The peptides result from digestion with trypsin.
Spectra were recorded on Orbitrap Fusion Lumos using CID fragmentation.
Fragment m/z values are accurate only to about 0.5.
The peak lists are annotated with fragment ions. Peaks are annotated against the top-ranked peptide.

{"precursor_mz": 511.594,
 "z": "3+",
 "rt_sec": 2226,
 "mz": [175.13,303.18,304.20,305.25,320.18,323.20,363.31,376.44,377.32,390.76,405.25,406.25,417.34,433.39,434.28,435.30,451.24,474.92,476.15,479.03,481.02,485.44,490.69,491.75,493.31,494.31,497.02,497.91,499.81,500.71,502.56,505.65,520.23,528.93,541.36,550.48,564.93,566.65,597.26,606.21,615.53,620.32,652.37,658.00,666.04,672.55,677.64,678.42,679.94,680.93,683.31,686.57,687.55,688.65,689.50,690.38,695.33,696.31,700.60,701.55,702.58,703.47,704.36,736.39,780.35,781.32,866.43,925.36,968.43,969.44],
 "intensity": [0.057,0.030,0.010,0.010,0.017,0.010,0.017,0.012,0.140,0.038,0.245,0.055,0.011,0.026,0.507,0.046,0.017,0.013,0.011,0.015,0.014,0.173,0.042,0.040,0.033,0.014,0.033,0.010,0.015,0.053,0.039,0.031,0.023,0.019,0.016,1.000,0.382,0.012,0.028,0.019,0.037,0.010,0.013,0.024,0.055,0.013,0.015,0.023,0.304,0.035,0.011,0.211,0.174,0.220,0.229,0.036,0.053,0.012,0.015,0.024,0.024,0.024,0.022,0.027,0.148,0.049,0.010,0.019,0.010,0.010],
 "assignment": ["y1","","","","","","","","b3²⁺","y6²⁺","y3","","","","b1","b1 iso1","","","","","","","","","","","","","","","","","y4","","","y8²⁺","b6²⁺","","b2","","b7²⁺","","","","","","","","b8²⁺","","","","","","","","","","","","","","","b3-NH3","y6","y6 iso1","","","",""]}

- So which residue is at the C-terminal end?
  R, arginine.

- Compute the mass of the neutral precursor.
  Multiplying (m/z − 1.00728) by 3 gives a neutral mass of 1531.760 Da.

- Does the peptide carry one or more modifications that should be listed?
  Yes. Reportable: a TMTpro tag on the N-terminus.

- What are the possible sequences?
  {"(+304.21)-EYRPYDTER": "99%"}

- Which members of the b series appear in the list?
  b1, b2, b3, b6, b7 and b8.

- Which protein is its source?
  Intracellular hyaluronan-binding protein 4 (Habp4, A1L1K8), residues 149 to 157.

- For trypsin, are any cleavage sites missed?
  None present.

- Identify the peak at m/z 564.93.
  m/z 564.93, ion b6²⁺, the first 6 residues (EYRPYD), charge 2+.